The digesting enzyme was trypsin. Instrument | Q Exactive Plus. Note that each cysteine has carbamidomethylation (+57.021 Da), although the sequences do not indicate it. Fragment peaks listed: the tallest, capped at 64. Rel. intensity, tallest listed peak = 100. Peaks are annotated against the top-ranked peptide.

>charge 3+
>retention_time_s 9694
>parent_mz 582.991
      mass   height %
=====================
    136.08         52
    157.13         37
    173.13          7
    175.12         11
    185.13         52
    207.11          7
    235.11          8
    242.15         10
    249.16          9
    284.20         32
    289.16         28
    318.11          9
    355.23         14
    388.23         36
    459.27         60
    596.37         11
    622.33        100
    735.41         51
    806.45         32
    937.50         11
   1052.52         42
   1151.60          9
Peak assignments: 175.12 = y1, 289.16 = y3, 388.23 = y4, 459.27 = y5, 622.33 = y6, 735.41 = y7, 806.45 = y8, 937.50 = y9, 1052.52 = y10, 185.13 = b2, 284.20 = b3, 355.23 = b4, 596.37 = b7, 157.13 = a2, 207.11 = int. YA-CO, 235.11 = int. YA, 242.15 = int. ALG, 318.11 = int. DMA, 136.08 = Imm-Y
Peptide call: ALVALGAVDMALYAVGGR, probability 0.99
Modified residues: none | Formula: C78H131N21O22S | Calculated mass: 1745.9498 Da | Share of listed intensity explained: 96% | Bonds covered: 13 of 17 | Observed mass: 1745.951 Da